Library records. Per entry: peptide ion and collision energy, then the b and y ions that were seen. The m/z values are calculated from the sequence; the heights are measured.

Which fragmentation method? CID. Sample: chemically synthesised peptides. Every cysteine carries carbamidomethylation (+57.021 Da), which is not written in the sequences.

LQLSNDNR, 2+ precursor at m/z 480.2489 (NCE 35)
242.150	43	b2
289.162	11	y2
355.234	13	b3
404.189	2	y3
423.707	8	y7^2+
442.266	2	b4
518.232	6	y4
605.264	37	y5
671.336	8	b6
718.348	100	y6

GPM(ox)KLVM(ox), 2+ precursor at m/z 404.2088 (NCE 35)
155.081	9	b2
166.053	67	y1
215.610	2	b4^2+
265.122	33	y2
302.117	7	b3
321.686	7	b6^2+
327.172	8	y5^2+
375.698	51	y6^2+
378.206	9	y3
430.212	13	b4
506.301	34	y4
543.296	32	b5
642.364	100	b6
653.336	35	y5

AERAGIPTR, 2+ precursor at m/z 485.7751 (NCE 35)
175.119	22	y1
201.087	4	b2
276.167	2	y2
348.195	3	b7^2+
357.188	21	b3
373.219	29	y3
385.735	100	y7^2+
398.719	2	b8^2+
428.225	5	b4
450.257	4	y8^2+
543.325	19	y5
598.331	51	b6
614.362	42	y6
695.383	1	b7
796.431	24	b8

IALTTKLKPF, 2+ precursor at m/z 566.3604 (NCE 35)
185.128	12	b2
263.139	100	y2
298.213	8	b3
367.234	3	y6^2+
371.247	2	b7^2+
391.234	15	y3
399.260	7	b4
417.758	18	y7^2+
435.295	2	b8^2+
474.300	93	y8^2+
483.821	22	b9^2+
500.308	11	b5
504.318	14	y4
509.818	48	y9^2+
628.403	15	b6
632.413	17	y5
733.461	34	y6
741.487	56	b7
834.508	51	y7
869.582	83	b8
947.592	29	y8
1018.630	4	y9

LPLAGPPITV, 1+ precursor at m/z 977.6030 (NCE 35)
395.265	1	b4
429.271	5	y4
452.287	3	b5
526.324	100	y5
549.340	10	b6
583.345	22	y6
646.392	13	b7
654.382	10	y7
759.476	46	b8
767.466	5	y8
860.524	31	b9
864.519	12	y9

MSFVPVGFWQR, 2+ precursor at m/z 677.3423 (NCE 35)
219.080	2	b2
303.178	1	y2
366.148	14	b3
445.238	6	y7^2+
465.217	19	b4
489.257	4	y3
494.772	2	y8^2+
562.269	2	b5
568.306	5	y9^2+
611.822	3	y10^2+
636.325	2	y4
661.338	7	b6
693.347	6	y5
792.415	2	y6
865.428	3	b8
889.468	100	y7
988.536	4	y8
1135.605	4	y9
1179.566	1	b10

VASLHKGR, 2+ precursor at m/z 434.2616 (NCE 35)
171.113	10	b2
175.119	9	y1
232.140	14	y2
249.151	19	y4^2+
254.648	2	b5^2+
258.145	13	b3
305.693	9	y5^2+
347.206	3	b7^2+
349.209	100	y6^2+
360.235	30	y3
371.229	13	b4
384.727	45	y7^2+
497.294	52	y4
508.288	14	b5
610.378	12	y5
636.383	7	b6
693.404	3	b7
697.410	28	y6
768.448	4	y7

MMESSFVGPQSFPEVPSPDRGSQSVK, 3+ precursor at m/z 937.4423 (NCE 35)
479.163	2	b4
566.195	1	b5
579.299	11	y11^2+
605.325	1	y6
628.833	6	y12^2+
693.355	2	y13^2+
713.263	4	b6
741.881	20	y14^2+
761.426	2	y7
812.332	8	b7
815.415	7	y15^2+
858.931	7	y16^2+
869.353	6	b8
876.453	5	y8
922.961	4	y17^2+
971.487	33	y18^2+
973.506	1	y9
999.998	100	y19^2+
1049.532	33	y20^2+
1060.538	2	y10
1094.464	1	b10
1123.066	4	y21^2+
1132.012	1	b21^2+
1157.591	2	y11
1166.582	10	y22^2+
1181.497	1	b11
1210.098	4	y23^2+
1239.557	1	b23^2+
1256.659	2	y12
1274.619	15	y24^2+
1328.565	2	b12
1332.607	1	b25^2+
1653.729	2	b15